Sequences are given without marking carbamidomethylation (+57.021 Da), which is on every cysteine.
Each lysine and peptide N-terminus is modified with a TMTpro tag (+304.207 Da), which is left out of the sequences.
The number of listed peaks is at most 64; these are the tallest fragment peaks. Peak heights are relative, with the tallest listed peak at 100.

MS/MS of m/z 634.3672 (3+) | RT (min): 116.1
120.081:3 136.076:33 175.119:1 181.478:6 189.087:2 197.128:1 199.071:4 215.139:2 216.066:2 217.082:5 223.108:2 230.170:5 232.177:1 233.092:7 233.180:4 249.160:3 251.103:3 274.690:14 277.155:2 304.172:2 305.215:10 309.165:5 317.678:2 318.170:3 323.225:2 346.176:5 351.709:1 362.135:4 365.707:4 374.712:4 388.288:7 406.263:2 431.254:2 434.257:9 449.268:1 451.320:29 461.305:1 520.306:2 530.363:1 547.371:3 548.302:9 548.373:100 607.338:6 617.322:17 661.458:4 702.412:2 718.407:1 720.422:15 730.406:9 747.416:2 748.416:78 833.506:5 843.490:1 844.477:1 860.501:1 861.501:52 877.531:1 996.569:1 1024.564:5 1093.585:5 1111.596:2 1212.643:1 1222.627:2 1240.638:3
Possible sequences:
#1 ENSLLYSEIPK, 0.99
Calculated monoisotopic mass: 1900.0803 Da
Explained intensity: 85%
Backbone bonds with an ion: 9 of 10
What each peak is:
y1 +K: 451.320
y2 +P: 548.373
y2^2+: 274.690
y3 +I: 661.458
y5 +SE: 877.531
b1 +E: 434.257
b2 +N: 548.302
b4 +SL: 748.416
b5 +L: 861.501
b6 +Y: 1024.564
b7 +S: 1111.596
b8 +E: 1240.638
y2-H2O: 530.363
y5-NH3: 860.501
b3-H2O: 617.322
b4-H2O: 730.406
b5-H2O: 843.490
b5-NH3: 844.477
b7-H2O: 1093.585
b8-H2O: 1222.627
a1: 406.263
a2: 520.306
a3: 607.338
a4: 720.422
a5: 833.506
a6: 996.569
a8: 1212.643
int SE-CO: 189.087
int SE-H2O: 199.071
int SE: 217.082
int YS-CO: 223.108
int YS-H2O: 233.092
int LY-CO: 249.160
int YS: 251.103
int LY: 277.155
immonium Y: 136.076
tag ion: 305.215

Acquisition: The study's record names Homo sapiens and Mus musculus. Sample conditions: run type: fraction series; material: hippocampus; tmt channels: wild type and Crbn knockout mice (4 each); fraction: 7. Proteins were cut into peptides with trypsin. The instrument was Orbitrap Eclipse, and the fragmentation method was HCD.